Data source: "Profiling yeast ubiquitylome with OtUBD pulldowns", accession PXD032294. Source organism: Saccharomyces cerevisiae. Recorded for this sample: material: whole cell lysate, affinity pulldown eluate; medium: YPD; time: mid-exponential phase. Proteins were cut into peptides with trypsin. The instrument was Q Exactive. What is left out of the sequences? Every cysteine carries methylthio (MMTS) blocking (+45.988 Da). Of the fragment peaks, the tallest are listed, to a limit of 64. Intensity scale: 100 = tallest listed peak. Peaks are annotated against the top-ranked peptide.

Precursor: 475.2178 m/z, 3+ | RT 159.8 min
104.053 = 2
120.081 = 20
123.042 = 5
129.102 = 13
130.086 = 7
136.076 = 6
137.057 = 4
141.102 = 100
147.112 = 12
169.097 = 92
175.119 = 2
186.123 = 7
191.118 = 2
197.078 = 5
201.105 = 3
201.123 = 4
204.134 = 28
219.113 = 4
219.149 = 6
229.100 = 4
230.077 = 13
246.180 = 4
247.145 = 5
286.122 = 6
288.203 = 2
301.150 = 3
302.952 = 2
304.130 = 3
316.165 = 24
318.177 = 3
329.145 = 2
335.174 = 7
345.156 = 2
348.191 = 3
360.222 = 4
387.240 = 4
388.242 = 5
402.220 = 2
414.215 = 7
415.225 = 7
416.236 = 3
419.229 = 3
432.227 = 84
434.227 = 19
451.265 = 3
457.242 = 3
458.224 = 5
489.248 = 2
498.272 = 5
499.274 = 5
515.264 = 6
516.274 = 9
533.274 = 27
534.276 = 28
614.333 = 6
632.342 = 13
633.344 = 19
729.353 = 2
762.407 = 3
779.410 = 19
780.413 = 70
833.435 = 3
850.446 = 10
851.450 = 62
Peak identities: 175.12 = y1 +R; 288.20 = y2 +L; 451.27 = y3 +Y; 614.33 = y4 +Y; 729.35 = y5 +D; 120.08 = immonium F; 136.08 = immonium Y
Best hit: GCVEIFDYYLR
P(correct): 90%
Modified residues: only the fixed ones
Formula: C65H94N14O18S2
Theoretical neutral mass: 1422.6312 Da
Explained intensity: 5%
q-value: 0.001
Protein: Squalene synthase ERG9 (ERG9, P29704)
Residues: 340-350
Species: Saccharomyces cerevisiae